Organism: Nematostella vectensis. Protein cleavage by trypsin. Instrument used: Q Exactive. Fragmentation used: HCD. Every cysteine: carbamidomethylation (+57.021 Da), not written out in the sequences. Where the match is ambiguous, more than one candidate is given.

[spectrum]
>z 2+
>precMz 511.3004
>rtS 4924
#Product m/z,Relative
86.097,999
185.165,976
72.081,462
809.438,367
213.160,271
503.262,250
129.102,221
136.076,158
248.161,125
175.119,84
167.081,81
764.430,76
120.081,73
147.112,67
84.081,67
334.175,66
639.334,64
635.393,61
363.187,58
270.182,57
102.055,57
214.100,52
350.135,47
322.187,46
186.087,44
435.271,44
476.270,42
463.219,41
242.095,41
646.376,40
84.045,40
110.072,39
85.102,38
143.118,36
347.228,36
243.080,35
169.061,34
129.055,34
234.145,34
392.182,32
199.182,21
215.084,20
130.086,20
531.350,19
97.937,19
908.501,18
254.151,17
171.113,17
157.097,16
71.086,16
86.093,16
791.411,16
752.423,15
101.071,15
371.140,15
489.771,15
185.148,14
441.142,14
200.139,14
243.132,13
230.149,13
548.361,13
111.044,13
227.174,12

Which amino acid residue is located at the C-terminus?
Lysine, i.e. K.

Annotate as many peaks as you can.
147.11 y1 +K, 248.16 y2 +T, 363.19 y3 +D, 476.27 y4 +L, 639.33 y5 +Y, 752.42 y6 +L, 809.44 y7 +G, 908.50 y8 +V, 213.16 b2 +LV, 270.18 b3 +G, 129.10 y1-H2O, 130.09 y1-NH3, 230.15 y2-H2O, 185.17 a2, 143.12 internal-GL-CO, 157.10 internal-VG, 171.11 internal-GL, 334.18 internal-GLY, 392.18 internal-YLD, 72.08 V immonium, 84.08 K-NH3 immonium, 86.10 L/I immonium, 136.08 Y immonium

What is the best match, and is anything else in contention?
LVGLYLDTK
P(correct): 0.99
Lower-ranked matches: none